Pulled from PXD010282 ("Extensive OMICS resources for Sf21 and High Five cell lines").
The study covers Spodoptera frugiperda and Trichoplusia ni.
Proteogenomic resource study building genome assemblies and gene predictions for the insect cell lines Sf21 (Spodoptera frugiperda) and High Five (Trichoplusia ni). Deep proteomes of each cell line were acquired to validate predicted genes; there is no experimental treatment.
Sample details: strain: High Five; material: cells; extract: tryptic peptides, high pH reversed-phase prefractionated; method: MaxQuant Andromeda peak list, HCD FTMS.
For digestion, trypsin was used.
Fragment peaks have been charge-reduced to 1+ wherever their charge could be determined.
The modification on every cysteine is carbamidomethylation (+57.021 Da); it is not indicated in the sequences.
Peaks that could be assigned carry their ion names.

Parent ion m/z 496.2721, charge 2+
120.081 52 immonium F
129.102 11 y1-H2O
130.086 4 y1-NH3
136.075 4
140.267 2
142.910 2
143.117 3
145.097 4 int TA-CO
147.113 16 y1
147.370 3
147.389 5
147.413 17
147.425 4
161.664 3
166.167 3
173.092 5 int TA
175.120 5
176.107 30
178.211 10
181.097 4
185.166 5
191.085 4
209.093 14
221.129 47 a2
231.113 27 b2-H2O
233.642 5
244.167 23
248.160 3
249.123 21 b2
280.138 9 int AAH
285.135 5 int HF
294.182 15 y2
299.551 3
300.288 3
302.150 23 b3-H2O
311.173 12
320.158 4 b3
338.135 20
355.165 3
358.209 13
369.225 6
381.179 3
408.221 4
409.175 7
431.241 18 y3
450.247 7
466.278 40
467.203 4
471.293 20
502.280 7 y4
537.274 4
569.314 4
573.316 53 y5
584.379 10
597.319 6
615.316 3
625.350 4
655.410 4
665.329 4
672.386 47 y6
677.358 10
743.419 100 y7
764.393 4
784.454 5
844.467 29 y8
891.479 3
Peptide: FTAVAAHFK
Conf.: 0.99
Could also be: none in contention
Calculated monoisotopic mass: 990.5287 Da; Error: +1.0 ppm; Intensity explained: 58%; Bond coverage: 8 of 8; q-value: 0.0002; Organism: Trichoplusia ni; Order not fixed by the main ion series: none